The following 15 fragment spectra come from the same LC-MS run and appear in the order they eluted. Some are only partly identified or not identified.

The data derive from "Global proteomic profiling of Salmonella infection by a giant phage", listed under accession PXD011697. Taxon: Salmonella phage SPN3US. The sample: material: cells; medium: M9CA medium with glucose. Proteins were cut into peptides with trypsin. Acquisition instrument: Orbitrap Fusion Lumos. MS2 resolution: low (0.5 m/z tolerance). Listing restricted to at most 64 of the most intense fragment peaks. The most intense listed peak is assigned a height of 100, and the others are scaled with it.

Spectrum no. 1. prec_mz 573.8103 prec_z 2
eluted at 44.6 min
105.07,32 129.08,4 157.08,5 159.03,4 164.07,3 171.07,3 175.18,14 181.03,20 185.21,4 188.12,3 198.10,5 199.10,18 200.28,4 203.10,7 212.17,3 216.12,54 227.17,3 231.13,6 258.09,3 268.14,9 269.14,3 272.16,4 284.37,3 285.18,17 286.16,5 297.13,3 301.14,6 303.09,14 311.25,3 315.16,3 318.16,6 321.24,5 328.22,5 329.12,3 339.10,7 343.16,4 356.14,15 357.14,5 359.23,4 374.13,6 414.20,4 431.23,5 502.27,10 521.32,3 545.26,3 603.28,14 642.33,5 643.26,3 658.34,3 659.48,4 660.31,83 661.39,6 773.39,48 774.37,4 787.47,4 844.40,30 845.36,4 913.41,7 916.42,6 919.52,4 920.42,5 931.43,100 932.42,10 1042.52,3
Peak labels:
- y1, 175.18
- y2, 318.16
- y3, 431.23
- y4, 502.27
- y5, 603.28
- y6, 660.31
- y7, 773.39
- y8, 844.40
- y9, 931.43
- b2, 216.12
- b3, 303.09
- b4, 374.13
- y1-18, 157.08
- y2-17, 301.14
- y6-18, 642.33
- y9-18, 913.41
- y10-17, 1042.52
- b2-18, 198.10
- b2-17, 199.10
- b3-18, 285.18
- b4-18, 356.14
- a2, 188.12
- y6 iso1, 661.39
- y7 iso1, 774.37
- y8 iso1, 845.36
- y9 iso1, 932.42
Candidate: SQSALGTAIE[+14.0157]R, 0.90
Modified residues: methylation on E10
Backbone bonds with an ion: 9 of 10
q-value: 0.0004

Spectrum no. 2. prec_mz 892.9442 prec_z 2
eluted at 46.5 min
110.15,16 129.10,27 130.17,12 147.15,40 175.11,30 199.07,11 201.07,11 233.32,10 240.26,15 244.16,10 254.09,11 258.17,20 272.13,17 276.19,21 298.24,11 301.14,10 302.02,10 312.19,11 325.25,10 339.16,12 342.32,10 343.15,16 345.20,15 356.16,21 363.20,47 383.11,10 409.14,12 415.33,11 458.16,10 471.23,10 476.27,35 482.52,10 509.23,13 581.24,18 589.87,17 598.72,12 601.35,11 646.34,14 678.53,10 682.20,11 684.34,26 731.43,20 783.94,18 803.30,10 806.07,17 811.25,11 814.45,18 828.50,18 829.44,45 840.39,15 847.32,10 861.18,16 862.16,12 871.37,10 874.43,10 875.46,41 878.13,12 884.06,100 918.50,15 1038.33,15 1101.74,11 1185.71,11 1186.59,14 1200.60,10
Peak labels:
- y1, 147.15
- y2, 276.19
- y3, 363.20
- y4, 476.27
- y8, 875.46
- y10, 1101.74
- y15^2, 814.45
- b2, 272.13
- b3, 343.15
- b6, 684.34
- b9, 1038.33
- y1-18, 129.10
- y2-18, 258.17
- y3-18, 345.20
- b2-18, 254.09
- b4-17, 383.11
- a2, 244.16
- p-18^2, 884.06
Candidate: [+42.0106]-DNAGQRPEQASLLSEK, 0.80

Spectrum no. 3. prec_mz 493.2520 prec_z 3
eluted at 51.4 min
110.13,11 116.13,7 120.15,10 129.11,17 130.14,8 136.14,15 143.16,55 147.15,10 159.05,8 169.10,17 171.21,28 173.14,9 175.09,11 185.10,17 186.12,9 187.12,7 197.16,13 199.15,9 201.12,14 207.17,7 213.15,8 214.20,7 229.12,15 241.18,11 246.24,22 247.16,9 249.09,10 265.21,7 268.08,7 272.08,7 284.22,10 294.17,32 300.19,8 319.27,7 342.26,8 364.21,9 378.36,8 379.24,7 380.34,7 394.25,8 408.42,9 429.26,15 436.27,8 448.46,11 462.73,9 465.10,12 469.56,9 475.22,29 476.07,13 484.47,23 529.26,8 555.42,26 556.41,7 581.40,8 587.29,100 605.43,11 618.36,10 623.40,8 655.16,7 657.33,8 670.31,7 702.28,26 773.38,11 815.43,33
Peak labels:
- y1, 175.09
- y5, 475.22
- y11^2, 605.43
- y12^2, 655.16
- b2, 169.10
- b3, 268.08
- b11^2, 587.29
- b12^2, 623.40
- y4-18, 342.26
- b8-18^2, 436.27
- imm. Y, 136.14
Candidate: APVTLEYDLDGAGR selected as M+1, 0.30

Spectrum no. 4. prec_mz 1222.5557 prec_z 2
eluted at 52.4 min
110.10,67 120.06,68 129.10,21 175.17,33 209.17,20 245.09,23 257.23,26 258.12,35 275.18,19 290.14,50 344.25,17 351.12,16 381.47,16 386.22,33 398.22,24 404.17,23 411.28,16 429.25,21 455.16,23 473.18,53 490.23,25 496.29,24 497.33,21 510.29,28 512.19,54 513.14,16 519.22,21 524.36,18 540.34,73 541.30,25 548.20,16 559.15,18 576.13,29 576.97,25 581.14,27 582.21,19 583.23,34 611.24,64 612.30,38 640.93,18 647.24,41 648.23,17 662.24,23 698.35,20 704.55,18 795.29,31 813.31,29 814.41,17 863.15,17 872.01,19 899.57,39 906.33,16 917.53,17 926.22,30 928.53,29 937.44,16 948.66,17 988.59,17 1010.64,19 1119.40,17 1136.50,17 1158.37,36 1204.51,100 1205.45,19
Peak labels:
- y2, 275.18
- y3, 404.17
- y4, 519.22
- y5, 576.13
- y6, 647.24
- y8, 906.33
- y10, 1136.50
- b3, 290.14
- b5, 540.34
- b6, 611.24
- b7, 698.35
- b8, 813.31
- b9, 926.22
- y1-18, 129.10
- y2-18, 257.23
- y5-17, 559.15
- y10-17, 1119.40
- b8-18, 795.29
- a5, 512.19
- a6, 583.23
- imm. H, 110.10
- imm. F, 120.06
- b5 iso1, 541.30
- y6 iso1, 648.23
- b8 iso1, 814.41
Candidate: AAFLHASDIM[+15.9949]PHTEC[+57.0215]VAGDEQK selected as M+1, 0.99
Modified residues: oxidation on M10 and carbamidomethylation on C15
Backbone bonds with an ion: 13 of 21
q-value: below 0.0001

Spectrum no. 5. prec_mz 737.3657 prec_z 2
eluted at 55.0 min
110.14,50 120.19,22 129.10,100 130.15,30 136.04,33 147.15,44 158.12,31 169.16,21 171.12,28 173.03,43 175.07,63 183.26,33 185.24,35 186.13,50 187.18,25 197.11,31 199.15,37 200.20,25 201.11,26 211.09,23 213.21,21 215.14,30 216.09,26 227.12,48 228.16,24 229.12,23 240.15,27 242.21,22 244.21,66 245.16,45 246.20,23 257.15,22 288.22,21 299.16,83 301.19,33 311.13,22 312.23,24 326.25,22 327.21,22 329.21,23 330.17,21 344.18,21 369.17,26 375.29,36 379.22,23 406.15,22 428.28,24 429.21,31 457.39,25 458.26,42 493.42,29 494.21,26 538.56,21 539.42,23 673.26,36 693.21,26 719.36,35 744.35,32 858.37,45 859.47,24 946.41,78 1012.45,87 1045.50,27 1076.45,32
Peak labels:
- y1, 175.07
- y3, 375.29
- y6, 744.35
- y7, 859.47
- y8, 946.41
- y9, 1045.50
- b2, 173.03
- b3, 301.19
- b4, 429.21
Candidate: DGQQVSDLE[+14.0157]LAER, 0.35

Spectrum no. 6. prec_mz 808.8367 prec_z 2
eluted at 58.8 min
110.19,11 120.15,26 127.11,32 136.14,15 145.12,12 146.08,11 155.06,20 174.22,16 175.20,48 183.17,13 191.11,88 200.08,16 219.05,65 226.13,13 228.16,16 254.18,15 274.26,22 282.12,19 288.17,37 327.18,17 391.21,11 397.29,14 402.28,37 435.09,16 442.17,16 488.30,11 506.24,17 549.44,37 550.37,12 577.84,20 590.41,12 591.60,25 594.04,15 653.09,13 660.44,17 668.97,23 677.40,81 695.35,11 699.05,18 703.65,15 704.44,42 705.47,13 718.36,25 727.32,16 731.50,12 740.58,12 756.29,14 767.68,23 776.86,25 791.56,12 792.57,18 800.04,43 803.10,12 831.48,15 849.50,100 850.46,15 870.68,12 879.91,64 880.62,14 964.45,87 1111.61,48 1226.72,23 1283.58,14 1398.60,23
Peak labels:
- y1, 175.20
- y2, 274.26
- y3, 402.28
- y4, 549.44
- y5, 677.40
- y6, 792.57
- y7, 849.50
- y8, 964.45
- y9, 1111.61
- y10, 1226.72
- y11, 1283.58
- y12, 1398.60
- b2, 219.05
- b4, 391.21
- b5, 506.24
- y5-17, 660.44
- y7-18, 831.48
- b5-18, 488.30
- a2, 191.11
- p-18^2, 800.04
- y4 iso1, 550.37
- y7 iso1, 850.46
Candidate: M[+15.9949]AN[+0.9840]GDFDGDQFQVR, 0.99
Modified residues: oxidation on M1 and deamidation on N3
Backbone bonds with an ion: 12 of 13
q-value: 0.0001

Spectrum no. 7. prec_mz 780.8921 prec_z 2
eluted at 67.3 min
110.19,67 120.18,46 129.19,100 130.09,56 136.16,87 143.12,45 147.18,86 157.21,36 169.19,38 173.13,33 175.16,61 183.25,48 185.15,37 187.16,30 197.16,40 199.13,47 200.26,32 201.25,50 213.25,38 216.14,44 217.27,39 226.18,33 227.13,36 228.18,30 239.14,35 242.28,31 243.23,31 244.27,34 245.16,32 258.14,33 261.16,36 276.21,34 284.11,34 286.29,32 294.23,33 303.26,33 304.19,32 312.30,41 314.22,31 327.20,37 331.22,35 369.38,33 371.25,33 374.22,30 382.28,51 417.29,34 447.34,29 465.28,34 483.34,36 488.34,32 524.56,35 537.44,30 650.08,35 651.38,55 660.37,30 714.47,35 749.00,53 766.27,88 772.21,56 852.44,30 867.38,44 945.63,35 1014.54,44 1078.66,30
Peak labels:
- y1, 147.18
- y2, 276.21
- y4, 537.44
- y7, 852.44
- y9, 1078.66
- b3, 382.28
- b4, 483.34
- y1-18, 129.19
- b2-18, 227.13
- b4-18, 465.28
- p-18^2, 772.21
- imm. H, 110.19
- imm. F, 120.18
Candidate: MIHTLLGEENFQ[+0.9840]K, 0.98
Modified residues: deamidation on Q12
Backbone bonds with an ion: 6 of 12
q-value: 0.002

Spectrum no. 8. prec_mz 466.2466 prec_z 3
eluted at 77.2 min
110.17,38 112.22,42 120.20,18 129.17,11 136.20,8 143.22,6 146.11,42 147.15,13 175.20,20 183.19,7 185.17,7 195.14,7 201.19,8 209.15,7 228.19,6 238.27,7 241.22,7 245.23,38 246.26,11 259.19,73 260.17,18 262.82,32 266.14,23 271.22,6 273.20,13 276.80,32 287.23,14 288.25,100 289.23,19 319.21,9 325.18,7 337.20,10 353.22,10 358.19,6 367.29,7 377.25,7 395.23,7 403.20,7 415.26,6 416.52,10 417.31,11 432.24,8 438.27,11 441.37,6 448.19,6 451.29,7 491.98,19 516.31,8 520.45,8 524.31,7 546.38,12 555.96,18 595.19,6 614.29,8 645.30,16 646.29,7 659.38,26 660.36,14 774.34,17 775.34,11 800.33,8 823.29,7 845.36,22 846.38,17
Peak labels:
- y1, 175.20
- y2, 288.25
- y3, 403.20
- y4, 516.31
- y5, 645.30
- y6, 774.34
- y7, 845.36
- y8^2, 491.98
- y9^2, 520.45
- y10^2, 555.96
- b2, 287.23
- b3, 358.19
- b4, 415.26
- b5^2, 276.80
- b8^2, 441.37
- y2-17, 271.22
- b10-18^2, 546.38
- a1, 146.11
- a2, 259.19
- a5, 524.31
- imm. H, 110.17
- imm. F, 120.20
- y5 iso1, 646.29
- y6 iso1, 775.34
Candidate: [+26.0157]-FLAGHAEELDLR, 0.85
Modified residues: an acetaldehyde adduct on the N-terminus
Backbone bonds with an ion: 10 of 11
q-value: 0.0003

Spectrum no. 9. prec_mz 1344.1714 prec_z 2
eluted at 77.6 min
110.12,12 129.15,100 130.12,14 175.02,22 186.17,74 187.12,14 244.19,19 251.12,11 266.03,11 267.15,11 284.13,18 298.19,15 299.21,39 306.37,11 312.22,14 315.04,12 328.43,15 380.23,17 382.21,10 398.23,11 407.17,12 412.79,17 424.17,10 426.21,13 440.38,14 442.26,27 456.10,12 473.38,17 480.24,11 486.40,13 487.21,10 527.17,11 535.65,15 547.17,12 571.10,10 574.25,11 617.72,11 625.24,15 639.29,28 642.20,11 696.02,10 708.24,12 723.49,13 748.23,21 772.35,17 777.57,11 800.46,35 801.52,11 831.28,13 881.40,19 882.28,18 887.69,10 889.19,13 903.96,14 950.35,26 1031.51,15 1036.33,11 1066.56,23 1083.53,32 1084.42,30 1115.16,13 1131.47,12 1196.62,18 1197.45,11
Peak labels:
- y1, 175.02
- y4, 473.38
- y5, 574.25
- y7, 800.46
- y10, 1083.53
- y11, 1196.62
- b3, 398.23
- b4, 527.17
- b8, 1036.33
- b3-18, 380.23
- b7-18, 881.40
- b9-18, 1131.47
- imm. H, 110.12
- y7 iso1, 801.52
- y11 iso1, 1197.45
Candidate: YPHEGWEHIEIVLPGEPETLNAR selected as M+1, 0.90
Modified residues: none
Backbone bonds with an ion: 9 of 22
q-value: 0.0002

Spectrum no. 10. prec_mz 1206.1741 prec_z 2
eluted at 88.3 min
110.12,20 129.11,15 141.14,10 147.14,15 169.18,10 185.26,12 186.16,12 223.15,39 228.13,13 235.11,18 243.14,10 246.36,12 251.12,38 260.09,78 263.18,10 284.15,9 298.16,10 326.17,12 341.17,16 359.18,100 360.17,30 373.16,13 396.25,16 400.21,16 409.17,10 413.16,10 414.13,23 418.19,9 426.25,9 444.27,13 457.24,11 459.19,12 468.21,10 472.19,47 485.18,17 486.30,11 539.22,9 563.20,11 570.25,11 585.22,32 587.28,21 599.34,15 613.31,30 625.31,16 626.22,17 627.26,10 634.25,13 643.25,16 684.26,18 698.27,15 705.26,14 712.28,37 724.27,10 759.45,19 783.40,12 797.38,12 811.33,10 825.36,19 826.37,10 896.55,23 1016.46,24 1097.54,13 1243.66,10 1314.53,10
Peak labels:
- y1, 147.14
- y3, 360.17
- y4, 459.19
- y5, 587.28
- y7, 759.45
- y10, 1016.46
- y12, 1243.66
- y13, 1314.53
- b2, 260.09
- b3, 359.18
- b4, 472.19
- b5, 585.22
- b6, 698.27
- b9, 1097.54
- y1-18, 129.11
- y2-18, 228.13
- y5-17, 570.25
- b3-18, 341.17
- a4, 444.27
Candidate: MQVILLDK[+57.0215]VANLGSLGDQVNVK, 0.70

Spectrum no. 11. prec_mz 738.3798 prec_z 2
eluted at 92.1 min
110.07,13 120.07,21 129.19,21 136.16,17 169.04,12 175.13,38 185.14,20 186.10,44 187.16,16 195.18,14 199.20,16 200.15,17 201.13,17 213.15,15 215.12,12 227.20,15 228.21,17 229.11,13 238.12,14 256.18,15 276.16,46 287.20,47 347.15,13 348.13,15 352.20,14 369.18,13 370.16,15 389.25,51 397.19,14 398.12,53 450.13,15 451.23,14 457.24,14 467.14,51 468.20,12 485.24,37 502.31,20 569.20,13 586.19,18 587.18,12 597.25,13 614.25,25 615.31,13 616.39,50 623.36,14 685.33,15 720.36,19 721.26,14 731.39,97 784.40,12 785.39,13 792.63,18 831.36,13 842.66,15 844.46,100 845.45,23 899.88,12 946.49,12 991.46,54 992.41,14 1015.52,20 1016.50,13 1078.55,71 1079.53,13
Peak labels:
- y1, 175.13
- y2, 276.16
- y3, 389.25
- y4, 502.31
- y5, 616.39
- y6, 731.39
- y7, 844.46
- y8, 991.46
- y9, 1078.55
- b2, 213.15
- b4, 398.12
- b5, 485.24
- b5-18, 467.14
- b6-18, 614.25
- a2, 185.14
- a4, 370.16
- a5, 457.24
- imm. F, 120.07
- b6-18 iso1, 615.31
- y7 iso1, 845.45
- y8 iso1, 992.41
- y9 iso1, 1079.53
Candidate: [-18.0106]-ETGQSFLDNILTR, 0.75

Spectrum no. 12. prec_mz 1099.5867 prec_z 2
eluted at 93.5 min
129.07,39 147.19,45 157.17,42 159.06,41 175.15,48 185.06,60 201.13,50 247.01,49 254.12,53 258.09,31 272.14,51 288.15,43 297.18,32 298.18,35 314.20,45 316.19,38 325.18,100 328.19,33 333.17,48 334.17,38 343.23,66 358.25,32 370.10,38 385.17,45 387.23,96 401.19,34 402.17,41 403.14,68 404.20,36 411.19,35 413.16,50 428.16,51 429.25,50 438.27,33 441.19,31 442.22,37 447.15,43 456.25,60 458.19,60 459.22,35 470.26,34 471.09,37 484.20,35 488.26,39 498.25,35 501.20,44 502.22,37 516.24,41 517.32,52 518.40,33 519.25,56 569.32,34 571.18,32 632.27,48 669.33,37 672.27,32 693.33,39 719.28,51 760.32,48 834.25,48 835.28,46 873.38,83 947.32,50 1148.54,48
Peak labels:
- y1, 147.19
- y2, 333.17
- y3, 404.20
- y4, 517.32
- y5, 632.27
- y6, 760.32
- y7, 873.38
- b2, 185.06
- b3, 272.14
- b4, 343.23
- b5, 456.25
- y1-18, 129.07
- b3-18, 254.12
- b4-18, 325.18
- b5-18, 438.27
- a2, 157.17
- imm. W, 159.06
Candidate: ALSALQQGGDAQAILQDLAWK selected as M+1, 0.98
Modified residues: none
Backbone bonds with an ion: 11 of 20
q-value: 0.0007

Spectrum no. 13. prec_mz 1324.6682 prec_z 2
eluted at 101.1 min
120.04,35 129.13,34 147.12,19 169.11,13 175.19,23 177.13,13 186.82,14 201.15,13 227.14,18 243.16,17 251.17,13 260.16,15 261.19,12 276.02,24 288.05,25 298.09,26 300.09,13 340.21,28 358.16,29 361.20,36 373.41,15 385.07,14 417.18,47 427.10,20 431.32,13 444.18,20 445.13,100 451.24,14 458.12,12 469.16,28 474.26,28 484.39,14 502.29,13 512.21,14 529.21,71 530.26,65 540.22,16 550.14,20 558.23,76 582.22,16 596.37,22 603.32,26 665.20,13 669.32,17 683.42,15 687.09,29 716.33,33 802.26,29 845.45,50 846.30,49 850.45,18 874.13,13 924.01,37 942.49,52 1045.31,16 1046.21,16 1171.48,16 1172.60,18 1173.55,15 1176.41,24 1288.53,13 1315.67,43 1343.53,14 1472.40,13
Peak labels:
- y1, 147.12
- y2, 260.16
- y3, 361.20
- y4, 474.26
- y5, 603.32
- y6, 716.33
- y7, 845.45
- y8, 942.49
- y15^2, 850.45
- y16^2, 924.01
- b3, 298.09
- b4, 445.13
- b5, 558.23
- b7, 802.26
- b10, 1176.41
- y1-18, 129.13
- y2-17, 243.16
- b4-18, 427.10
- b5-18, 540.22
- b6-18, 669.32
- b11-17, 1288.53
- a4, 417.18
- p-18^2, 1315.67
- imm. F, 120.04
Candidate: EE[-18.0106]GFIEDFKVEGDTKPELELTLK, 0.45; E[-18.0106]EGFIEDFKVEGDTKPELELTLK, 0.45
The peaks do not settle the modification site.

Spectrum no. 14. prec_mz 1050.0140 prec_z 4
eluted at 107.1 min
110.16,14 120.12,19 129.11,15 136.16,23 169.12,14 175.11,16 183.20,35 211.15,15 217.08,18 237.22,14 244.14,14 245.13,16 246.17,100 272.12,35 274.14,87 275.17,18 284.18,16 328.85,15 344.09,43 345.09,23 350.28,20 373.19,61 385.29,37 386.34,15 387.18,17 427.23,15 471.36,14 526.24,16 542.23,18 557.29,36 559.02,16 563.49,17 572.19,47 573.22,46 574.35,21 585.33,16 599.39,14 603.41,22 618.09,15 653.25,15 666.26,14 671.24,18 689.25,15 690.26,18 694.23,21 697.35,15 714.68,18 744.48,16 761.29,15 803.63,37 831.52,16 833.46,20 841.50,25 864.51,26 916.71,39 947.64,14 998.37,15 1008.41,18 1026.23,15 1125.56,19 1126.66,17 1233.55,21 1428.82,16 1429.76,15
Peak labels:
- y1, 175.11
- y2, 272.12
- y3, 385.29
- y5, 557.29
- y6, 694.23
- y7, 841.50
- y10, 1125.56
- y10^2, 563.49
- y17^2, 916.71
- b2, 274.14
- b3, 373.19
- b13^2, 803.63
- b32^3, 1233.55
- a2, 246.17
- imm. H, 110.16
- imm. F, 120.12
- imm. Y, 136.16
- y10 iso1, 1126.66
Candidate: C[+57.0215]LVPFGLHHIW[+31.9898]NVPFQM[+15.9949]QIGEYTNAAGQVFHGDIPR, 0.30

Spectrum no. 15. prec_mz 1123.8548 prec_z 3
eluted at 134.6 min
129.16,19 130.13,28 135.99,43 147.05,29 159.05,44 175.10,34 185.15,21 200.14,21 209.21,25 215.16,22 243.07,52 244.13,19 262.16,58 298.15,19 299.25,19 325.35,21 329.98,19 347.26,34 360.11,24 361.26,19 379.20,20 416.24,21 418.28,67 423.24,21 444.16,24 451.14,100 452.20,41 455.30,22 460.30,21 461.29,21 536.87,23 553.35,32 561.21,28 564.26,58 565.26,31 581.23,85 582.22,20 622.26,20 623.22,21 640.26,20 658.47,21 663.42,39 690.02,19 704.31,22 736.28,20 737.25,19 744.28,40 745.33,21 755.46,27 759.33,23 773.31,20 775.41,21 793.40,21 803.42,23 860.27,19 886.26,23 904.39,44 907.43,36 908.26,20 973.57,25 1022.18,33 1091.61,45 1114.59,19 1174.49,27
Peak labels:
- y1, 175.10
- y2, 262.16
- y4, 418.28
- y5, 581.23
- y6, 744.28
- y7, 907.43
- b3, 379.20
- b22^2, 1174.49
- y5-17, 564.26
- b8-17, 803.42
- b9-17, 904.39
- imm. Y, 135.99
- imm. W, 159.05
- y5 iso1, 582.22
- y6 iso1, 745.33
- y7 iso1, 908.26
Candidate: YTNGGLTLTPGIGVEWNSEN[+0.9840]QNDYYYGVSR selected as M+1, 0.25; YTNGGLTLTPGIGVEWN[+0.9840]SENQNDYYYGVSR selected as M+1, 0.20; YTNGGLTLTPGIGVEWNSENQN[+0.9840]DYYYGVSR selected as M+1, 0.15; YTN[+0.9840]GGLTLTPGIGVEWNSENQNDYYYGVSR selected as M+1, 0.15